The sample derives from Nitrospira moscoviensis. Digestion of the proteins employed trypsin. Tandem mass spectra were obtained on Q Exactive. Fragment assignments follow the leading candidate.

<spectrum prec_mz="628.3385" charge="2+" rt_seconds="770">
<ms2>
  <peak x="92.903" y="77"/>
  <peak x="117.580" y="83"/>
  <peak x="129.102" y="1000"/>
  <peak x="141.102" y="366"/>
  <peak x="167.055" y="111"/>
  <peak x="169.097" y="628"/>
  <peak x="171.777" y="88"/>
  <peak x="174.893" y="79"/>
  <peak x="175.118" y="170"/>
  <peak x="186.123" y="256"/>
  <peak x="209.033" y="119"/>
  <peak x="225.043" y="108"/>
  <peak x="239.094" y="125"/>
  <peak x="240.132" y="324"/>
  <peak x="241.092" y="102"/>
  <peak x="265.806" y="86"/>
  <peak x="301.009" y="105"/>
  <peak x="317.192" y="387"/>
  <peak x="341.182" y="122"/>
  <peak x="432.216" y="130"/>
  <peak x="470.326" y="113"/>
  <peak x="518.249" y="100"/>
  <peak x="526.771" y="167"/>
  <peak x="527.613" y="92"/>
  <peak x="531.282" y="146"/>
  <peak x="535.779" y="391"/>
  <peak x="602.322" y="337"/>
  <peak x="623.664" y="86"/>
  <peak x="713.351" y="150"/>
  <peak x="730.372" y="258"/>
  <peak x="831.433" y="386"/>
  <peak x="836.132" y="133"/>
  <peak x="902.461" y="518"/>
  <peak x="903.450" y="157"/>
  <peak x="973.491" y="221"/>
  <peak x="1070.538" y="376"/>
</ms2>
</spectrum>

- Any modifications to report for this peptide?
  Nope.

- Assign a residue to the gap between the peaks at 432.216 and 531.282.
  Subtraction gives 99.066, which matches the residue mass of valine (V) (99.068).

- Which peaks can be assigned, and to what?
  {"175.118": "y1 +R", "317.192": "y3 +AA", "432.216": "y4 +D", "531.282": "y5 +V", "602.322": "y6 +A", "730.372": "y7 +Q", "831.433": "y8 +T", "902.461": "y9 +A", "973.491": "y10 +A", "1070.538": "y11 +P", "535.779": "y11++", "186.123": "b2 +GK", "713.351": "y7-NH3", "526.771": "y11-H2O++", "169.097": "b2-NH3", "240.132": "internal PAA", "341.182": "internal PAAT"}

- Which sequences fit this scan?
  1. GKPAATQAVDAAR - confident

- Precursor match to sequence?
  Theory gives m/z 628.3413; the error is then -4.5 ppm.

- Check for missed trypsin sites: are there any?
  None present.